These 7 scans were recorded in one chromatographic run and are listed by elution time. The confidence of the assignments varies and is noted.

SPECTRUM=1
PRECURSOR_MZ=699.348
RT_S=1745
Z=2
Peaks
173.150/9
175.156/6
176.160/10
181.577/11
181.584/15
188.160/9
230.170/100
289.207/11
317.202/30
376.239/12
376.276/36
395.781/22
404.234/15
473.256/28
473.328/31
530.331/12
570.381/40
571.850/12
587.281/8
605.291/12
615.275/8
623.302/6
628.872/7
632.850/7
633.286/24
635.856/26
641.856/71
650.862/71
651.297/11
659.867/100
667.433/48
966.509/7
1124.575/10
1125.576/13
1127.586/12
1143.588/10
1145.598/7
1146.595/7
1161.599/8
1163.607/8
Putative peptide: (tmt)-SSS(ph)C(cam)PPPK(tmt) (confidence 98%)
Explained intensity: 42%
Backbone bonds with an ion: 6 of 7
Precursor neutral mass: 1396.681 Da
Order not fixed by the main ion series: S3-C4
Annotation:
230.170 tag ion
289.207 a1
317.202 b1
376.239 a2
376.276 y1
404.234 b2
473.256 b3-H3PO4
473.328 y2
570.381 y3
633.286 b4-H3PO4
667.433 y4

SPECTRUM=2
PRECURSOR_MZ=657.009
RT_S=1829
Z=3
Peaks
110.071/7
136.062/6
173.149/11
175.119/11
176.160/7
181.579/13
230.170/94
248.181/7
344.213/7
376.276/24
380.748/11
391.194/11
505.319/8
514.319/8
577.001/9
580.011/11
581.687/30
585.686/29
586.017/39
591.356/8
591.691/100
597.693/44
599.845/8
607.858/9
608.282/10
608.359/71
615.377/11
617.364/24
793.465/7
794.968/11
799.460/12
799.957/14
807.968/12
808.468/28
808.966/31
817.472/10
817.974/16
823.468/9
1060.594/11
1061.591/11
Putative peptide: (tmt)-S(ph)NK(tmt)SSS(ph)VREK(tmt) (confidence 25%); else (tmt)-S(ph)NK(tmt)SS(ph)SVREK(tmt) (confidence 15%); else (tmt)-S(ph)NK(tmt)S(ph)SSVREK(tmt) (confidence 15%); else (tmt)-SNK(tmt)S(ph)SS(ph)VREK(tmt) (confidence 15%)
These differ only in where the modification sits.
Precursor neutral mass: 1968.005 Da
Annotation for the first candidate:
230.170 tag ion
376.276 y1
380.748 y4++
505.319 y2

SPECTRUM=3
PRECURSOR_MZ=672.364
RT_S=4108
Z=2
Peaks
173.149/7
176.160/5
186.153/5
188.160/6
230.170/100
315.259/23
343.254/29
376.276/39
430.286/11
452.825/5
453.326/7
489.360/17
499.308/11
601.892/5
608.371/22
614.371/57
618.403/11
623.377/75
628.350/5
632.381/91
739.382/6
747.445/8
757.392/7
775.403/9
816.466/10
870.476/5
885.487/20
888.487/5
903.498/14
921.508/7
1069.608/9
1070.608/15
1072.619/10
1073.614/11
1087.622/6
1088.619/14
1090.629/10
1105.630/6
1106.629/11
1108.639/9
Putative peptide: (tmt)-LS(ph)SEEIK(tmt) (confidence 90%)
Explained intensity: 49%
Backbone bonds with an ion: 5 of 6
Precursor neutral mass: 1342.713 Da
Order not fixed by the main ion series: S2-S3
Annotation:
230.170 tag ion
315.259 a1
343.254 b1
376.276 y1
489.360 y2
499.308 b3-H3PO4
618.403 y3
623.377 parent-H3PO4++
628.350 b4-H3PO4
747.445 y4
757.392 b5-H3PO4
816.466 y5-H2O
870.476 b6-H3PO4
903.498 y6-H3PO4

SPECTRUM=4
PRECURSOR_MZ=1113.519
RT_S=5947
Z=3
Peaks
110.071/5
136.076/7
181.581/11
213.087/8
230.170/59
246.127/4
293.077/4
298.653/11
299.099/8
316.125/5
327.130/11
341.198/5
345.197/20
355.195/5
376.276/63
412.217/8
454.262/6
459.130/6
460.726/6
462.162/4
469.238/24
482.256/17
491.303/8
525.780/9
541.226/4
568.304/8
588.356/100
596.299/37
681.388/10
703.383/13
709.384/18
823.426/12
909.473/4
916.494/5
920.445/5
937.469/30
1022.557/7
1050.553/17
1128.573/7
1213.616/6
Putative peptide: (tmt)-DHNINNIYDS(ph)NC(cam)LLTNPDNVDPDK(tmt) (confidence 55%); else (tmt)-DHNINNIYDSNC(cam)LLT(ph)NPDNVDPDK(tmt) (confidence 40%)
These differ only in where the modification sits.
Precursor neutral mass: 3337.535 Da
Annotation for the first candidate:
110.071 immonium H
136.076 immonium Y
213.087 internal PD
230.170 tag ion
298.653 b3++
327.130 internal NPD
345.197 b1
355.195 b4++
376.276 y1
412.217 b5++
454.262 a2
460.726 b6-NH3++
469.238 b6++
482.256 b2
491.303 y2
525.780 b7++
541.226 internal PDNVD
568.304 a3
588.356 y3
596.299 b3
681.388 a4
703.383 y4
709.384 b4
823.426 b5
909.473 a6
916.494 y6
920.445 b6-NH3
937.469 b6
1022.557 a7
1050.553 b7
1128.573 y8
1213.616 b8

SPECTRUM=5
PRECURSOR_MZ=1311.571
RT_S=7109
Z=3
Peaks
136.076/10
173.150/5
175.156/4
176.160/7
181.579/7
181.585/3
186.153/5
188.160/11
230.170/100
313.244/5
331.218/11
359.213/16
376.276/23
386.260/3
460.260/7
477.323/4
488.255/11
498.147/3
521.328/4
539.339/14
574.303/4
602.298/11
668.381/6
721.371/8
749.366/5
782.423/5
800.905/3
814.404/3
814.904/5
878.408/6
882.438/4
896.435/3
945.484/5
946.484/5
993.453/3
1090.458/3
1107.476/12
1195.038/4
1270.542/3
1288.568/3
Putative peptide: (tmt)-EENFENDYK(tmt)YVS(ph)S(ph)EDDIYEYNEYK(tmt) (confidence 20%); else (tmt)-EENFENDYK(tmt)YVS(ph)SEDDIY(ph)EYNEYK(tmt) (confidence 15%); else (tmt)-EENFENDYK(tmt)YVSS(ph)EDDIY(ph)EYNEYK(tmt) (confidence 15%); else (tmt)-EENFENDYK(tmt)Y(ph)VSSEDDIY(ph)EYNEYK(tmt) (confidence 15%)
These differ only in where the modification sits.
Precursor neutral mass: 3931.691 Da
Annotation for the first candidate:
136.076 immonium Y
230.170 tag ion
331.218 a1
359.213 b1
376.276 y1
460.260 a2
488.255 b2
521.328 y2-H2O
539.339 y2
574.303 a3
602.298 b3
668.381 y3
721.371 a4
749.366 b4
782.423 y4
814.404 b9++
814.904 b9++ iso1
878.408 b5
945.484 y5
946.484 y5 iso1
1090.458 b7-NH3
1107.476 b7
1270.542 b8

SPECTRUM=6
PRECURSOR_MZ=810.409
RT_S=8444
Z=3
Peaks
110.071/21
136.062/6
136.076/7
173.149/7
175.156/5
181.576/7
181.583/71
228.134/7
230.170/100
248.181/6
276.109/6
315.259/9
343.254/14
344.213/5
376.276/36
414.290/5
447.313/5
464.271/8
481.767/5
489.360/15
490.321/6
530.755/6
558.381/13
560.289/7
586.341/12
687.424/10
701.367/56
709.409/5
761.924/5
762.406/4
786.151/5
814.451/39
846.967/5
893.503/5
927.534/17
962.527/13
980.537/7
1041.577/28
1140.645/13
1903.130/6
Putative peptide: (tmt)-IAGDDLLNVLS(ph)SHES(ph)LK(tmt) (confidence 50%); else (tmt)-IAGDDLLNVLSS(ph)HES(ph)LK(tmt) (confidence 50%)
These differ only in where the modification sits.
Precursor neutral mass: 2428.205 Da
Annotation for the first candidate:
110.071 immonium H
228.134 internal LN
230.170 tag ion
315.259 a1
343.254 b1
344.213 y4-H3PO4++
376.276 y1
414.290 b2
489.360 y2
558.381 y3-H3PO4
586.341 b4
687.424 y4-H3PO4
701.367 b5
814.451 b6
927.534 b7
1041.577 b8
1140.645 b9

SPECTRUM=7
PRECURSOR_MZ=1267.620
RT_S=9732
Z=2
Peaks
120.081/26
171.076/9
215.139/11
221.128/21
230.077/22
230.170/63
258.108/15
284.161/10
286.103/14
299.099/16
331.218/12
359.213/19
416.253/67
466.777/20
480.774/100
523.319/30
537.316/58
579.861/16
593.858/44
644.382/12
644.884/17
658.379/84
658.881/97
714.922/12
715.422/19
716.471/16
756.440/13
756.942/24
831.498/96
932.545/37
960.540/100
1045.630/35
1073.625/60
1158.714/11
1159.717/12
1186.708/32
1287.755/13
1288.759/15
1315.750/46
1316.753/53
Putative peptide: (tmt)-EK(tmt)DEIIEIT(ph)FNDNDSTI (confidence 85%); else (tmt)-EK(tmt)DEIIEITFNDNDS(ph)TI (confidence 5%)
These differ only in where the modification sits.
Explained intensity: 51%
Backbone bonds with an ion: 8 of 16
Precursor neutral mass: 2533.225 Da
Order not fixed by the main ion series: T9-I17
Annotation for the first candidate:
120.081 immonium F
215.139 y2-H2O
230.170 tag ion
331.218 a1
359.213 b1
714.922 b8++
715.422 internal K(tmt)DEI
716.471 b2
756.440 b9-H3PO4++
831.498 b3
932.545 a4
960.540 b4
1045.630 a5
1073.625 b5
1158.714 a6
1159.717 a6 iso1
1186.708 b6
1287.755 a7
1288.759 a7 iso1
1315.750 b7
1316.753 b7 iso1

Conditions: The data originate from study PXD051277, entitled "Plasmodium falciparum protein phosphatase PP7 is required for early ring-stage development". Species sampled: Plasmodium falciparum 3D7. Experimental condition: strain: 3D7 DiCre PP7-HA:loxP; material: schizonts (saponin-lysed parasite pellet); medium: RPMI 1640 with Albumax II in human erythrocytes; extract: SMOAC phosphopeptide enrichment, basic reversed-phase fractionation; tmt channels: vehicle (DMSO) vs rapamycin-induced PP7 disruption, 5 each; fraction: fraction 4. Peptides were generated by digestion with trypsin. These are HCD spectra acquired on Orbitrap Eclipse.